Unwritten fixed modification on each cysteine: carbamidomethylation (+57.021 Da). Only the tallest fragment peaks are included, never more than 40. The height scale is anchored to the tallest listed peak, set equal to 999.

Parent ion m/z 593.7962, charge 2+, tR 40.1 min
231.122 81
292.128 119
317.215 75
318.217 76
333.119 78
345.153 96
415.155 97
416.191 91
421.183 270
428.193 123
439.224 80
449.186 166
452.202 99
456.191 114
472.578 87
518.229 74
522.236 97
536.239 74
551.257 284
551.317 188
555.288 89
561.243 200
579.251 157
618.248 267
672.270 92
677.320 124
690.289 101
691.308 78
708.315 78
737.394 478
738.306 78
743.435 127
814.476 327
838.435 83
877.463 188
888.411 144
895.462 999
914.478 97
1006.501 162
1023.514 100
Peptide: YQGTWYAVAK [99%]
Modified residues: none; Formula: C57H79N13O15; Calculated mass: 1185.5819 Da; Mass error: -3.4 ppm; Intensity explained: 45%; Cleavages seen: 6 of 9; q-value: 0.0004; Neutral mass: 1185.578 Da; Order not fixed by the main ion series: Y6-A7, V8-K10
Peak identities: 317.215 y(3), 551.317 y(5), 737.394 y(6), 838.435 y(7), 895.462 y(8), 1023.514 y(9), 292.128 b(2), 877.463 y(8)-H2O, 439.224 y(8)-H2O 2+, 1006.501 y(9)-NH3, 345.153 internal-GTW, 421.183 internal-WYA

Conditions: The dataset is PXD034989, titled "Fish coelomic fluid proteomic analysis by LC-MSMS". The sample was digested using trypsin. The mass spectrometer was timsTOF Pro.